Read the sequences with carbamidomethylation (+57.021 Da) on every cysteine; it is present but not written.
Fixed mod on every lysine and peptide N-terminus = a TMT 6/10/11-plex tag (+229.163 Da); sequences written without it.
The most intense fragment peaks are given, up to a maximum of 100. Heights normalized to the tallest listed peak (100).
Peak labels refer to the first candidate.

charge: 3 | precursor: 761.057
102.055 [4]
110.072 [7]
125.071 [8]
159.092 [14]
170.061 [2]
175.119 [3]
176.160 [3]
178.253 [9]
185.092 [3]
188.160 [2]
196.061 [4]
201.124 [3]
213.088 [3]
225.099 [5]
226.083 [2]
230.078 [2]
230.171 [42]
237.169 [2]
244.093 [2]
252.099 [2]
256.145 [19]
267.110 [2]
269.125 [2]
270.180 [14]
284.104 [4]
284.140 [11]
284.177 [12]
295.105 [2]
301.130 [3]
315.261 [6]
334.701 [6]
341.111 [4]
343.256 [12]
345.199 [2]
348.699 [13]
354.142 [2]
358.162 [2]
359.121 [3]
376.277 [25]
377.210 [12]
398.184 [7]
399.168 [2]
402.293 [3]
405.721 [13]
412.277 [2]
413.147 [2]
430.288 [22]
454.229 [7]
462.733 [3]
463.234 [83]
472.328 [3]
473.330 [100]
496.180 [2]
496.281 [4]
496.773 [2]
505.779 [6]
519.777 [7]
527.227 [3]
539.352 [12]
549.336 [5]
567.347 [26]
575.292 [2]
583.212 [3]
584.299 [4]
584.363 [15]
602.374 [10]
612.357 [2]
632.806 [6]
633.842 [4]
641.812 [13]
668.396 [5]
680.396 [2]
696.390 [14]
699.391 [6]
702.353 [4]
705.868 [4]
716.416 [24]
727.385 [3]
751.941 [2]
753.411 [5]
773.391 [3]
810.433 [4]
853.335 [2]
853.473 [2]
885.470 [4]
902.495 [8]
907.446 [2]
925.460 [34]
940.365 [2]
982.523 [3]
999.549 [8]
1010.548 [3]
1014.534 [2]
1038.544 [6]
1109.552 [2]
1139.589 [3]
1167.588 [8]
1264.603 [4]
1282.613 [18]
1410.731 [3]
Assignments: {"473.330": "y2", "463.234": "b7^2", "230.171": "cleaved tag", "925.460": "b7", "567.347": "b3", "376.277": "y1", "716.416": "y4", "430.288": "b2", "256.145": "int(PW-CO)", "1282.613": "b10", "584.363": "y3-H2O", "696.390": "b4", "159.092": "immonium W", "641.812": "b10^2", "405.721": "b6^2", "348.699": "b4^2", "539.352": "a3", "377.210": "b5^2", "284.177": "b3^2", "343.256": "b1", "284.140": "int(PW)", "602.374": "y3", "999.549": "y6", "902.495": "y5", "1167.588": "b9", "110.072": "immonium H", "398.184": "int(PWN)", "454.229": "b7-H2O^2", "519.777": "b8^2", "315.261": "a1", "699.391": "y4-NH3", "1038.544": "b8", "632.806": "b10-H2O^2", "668.396": "a4", "753.411": "b5", "549.336": "b3-H2O", "225.099": "int(SH)", "102.055": "immonium E", "584.299": "b9^2", "810.433": "b6", "1264.603": "b10-H2O", "885.470": "y5-NH3", "185.092": "int(DP-CO)", "527.227": "int(PWNE)", "1139.589": "a9", "982.523": "y6-NH3", "359.121": "int(EGGD)", "1010.548": "a8", "402.293": "a2", "213.088": "int(DP)", "301.130": "int(WN)", "244.093": "int(NE)", "358.162": "int(DLE)", "267.110": "int(HE)", "399.168": "int(DPW)", "226.083": "int(NE-H2O)", "237.169": "y2^2", "230.078": "int(GGD)", "354.142": "int(SHE)", "575.292": "b9-H2O^2", "907.446": "b7-H2O", "412.277": "b2-H2O"}
Shortlist:
1. LSHEGGDLEDPWNEPK	0.99
PTMs: only the fixed ones
Explained intensity: 84%
Backbone bonds with an ion: 15 of 15
Protein: Argininosuccinate synthase (argG, B8FWX2)
Species: Desulfitobacterium hafniense
Observed mass: 2280.149 Da
Specificity: one end was not made by the enzyme

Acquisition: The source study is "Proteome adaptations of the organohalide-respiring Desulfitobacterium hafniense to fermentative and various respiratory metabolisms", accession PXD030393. The biological material was derived from Desulfitobacterium hafniense DCB-2. Sample details: strain: DCB-2; material: cells; extract: OFF-Gel peptide fraction; fraction: 01. The peptides come from proteins digested with trypsin. Instrument: Orbitrap Fusion Lumos, HCD.